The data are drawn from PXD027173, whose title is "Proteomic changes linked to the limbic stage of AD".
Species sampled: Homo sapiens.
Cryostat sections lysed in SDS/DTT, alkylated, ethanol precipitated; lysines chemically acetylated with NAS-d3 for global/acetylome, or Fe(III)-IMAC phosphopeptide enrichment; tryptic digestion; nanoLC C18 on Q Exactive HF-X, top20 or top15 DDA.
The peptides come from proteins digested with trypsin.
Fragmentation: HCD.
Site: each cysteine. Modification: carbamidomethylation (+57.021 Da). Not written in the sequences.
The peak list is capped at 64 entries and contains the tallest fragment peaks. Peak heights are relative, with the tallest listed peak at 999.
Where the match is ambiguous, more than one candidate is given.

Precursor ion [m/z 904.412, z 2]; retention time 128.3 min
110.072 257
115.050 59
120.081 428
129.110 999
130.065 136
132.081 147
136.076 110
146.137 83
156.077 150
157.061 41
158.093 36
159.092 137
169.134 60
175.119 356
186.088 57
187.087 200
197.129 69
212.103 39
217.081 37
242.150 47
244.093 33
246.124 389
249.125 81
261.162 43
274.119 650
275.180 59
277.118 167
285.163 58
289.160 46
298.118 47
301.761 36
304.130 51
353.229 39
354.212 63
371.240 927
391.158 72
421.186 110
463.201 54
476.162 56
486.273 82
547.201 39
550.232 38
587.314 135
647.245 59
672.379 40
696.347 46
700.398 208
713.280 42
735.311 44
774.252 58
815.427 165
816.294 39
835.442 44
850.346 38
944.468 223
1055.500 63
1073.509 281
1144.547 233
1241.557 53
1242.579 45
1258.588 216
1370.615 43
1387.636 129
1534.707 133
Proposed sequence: SWFENAEEDLTDPVR
Estimated confidence: very high, 99%
PTMs: none
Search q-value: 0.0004
Species: Homo sapiens
Observed mass: 1806.809 Da
Specificity: one end was not made by the enzyme
Residues the ladder does not order: S1-W2, P13-V14
Peak labels: 120.08 is Imm-F | 158.09 is y1-NH3 | 159.09 is Imm-W | 169.13 is int PV-CO | 175.12 is y1 | 186.09 is int NA | 197.13 is int PV | 217.08 is int TD | 244.09 is int EN | 246.12 is a2 | 249.13 is int FE-CO | 274.12 is b2 | 277.12 is int FE | 353.23 is y3-H2O | 354.21 is y3-NH3 | 371.24 is y3 | 391.16 is int FEN | 421.19 is b3 | 463.20 is int WFE | 486.27 is y4 | 550.23 is b4 | 587.31 is y5 | 647.25 is b5-NH3 | 700.40 is y6 | 735.31 is b6 | 815.43 is y7 | 944.47 is y8 | 1055.50 is y9-H2O | 1073.51 is y9 | 1144.55 is y10 | 1241.56 is y11-NH3 | 1258.59 is y11 | 1370.62 is y12-NH3 | 1387.64 is y12 | 1534.71 is y13